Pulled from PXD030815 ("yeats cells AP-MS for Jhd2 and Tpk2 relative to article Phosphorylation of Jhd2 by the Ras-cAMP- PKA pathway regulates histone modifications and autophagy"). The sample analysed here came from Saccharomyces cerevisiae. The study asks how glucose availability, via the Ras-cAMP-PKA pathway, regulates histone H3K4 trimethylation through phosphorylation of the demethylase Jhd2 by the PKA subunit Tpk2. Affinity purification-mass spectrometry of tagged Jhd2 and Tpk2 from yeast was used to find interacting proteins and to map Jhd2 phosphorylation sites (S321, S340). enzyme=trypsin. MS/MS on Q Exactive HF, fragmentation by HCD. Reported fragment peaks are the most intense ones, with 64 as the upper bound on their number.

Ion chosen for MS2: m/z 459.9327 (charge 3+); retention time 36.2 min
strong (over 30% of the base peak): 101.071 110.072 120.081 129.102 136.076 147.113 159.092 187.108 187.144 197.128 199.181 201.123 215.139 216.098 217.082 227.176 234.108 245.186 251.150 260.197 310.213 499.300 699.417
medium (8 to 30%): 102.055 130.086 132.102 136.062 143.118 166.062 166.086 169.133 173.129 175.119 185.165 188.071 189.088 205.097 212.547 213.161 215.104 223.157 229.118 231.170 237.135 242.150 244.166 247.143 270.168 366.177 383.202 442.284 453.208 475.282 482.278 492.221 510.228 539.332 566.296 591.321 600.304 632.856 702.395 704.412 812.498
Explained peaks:
- 175.119: y1
- 499.300: y4
- 699.417: y6
- 812.498: y7
- 475.282: y8(2+)
- 632.856: y11(2+)
- 201.123: b2
- 566.296: b5
- 482.278: y4-NH3
- 173.129: a2
- 110.072: imm. H
Likeliest peptide: LSDLHLTVPNLR, probability 99%
Monoisotopic mass: 1376.7776 Da | Precursor mass error: -1.0 ppm | Share of listed intensity explained: 19% | Cleavages seen: 7 of 11 | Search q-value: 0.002 | Taxon: Saccharomyces cerevisiae | Precursor neutral mass: 1376.776 Da | Stretches of unproven order: D3-L4, T7-V8, P9-L11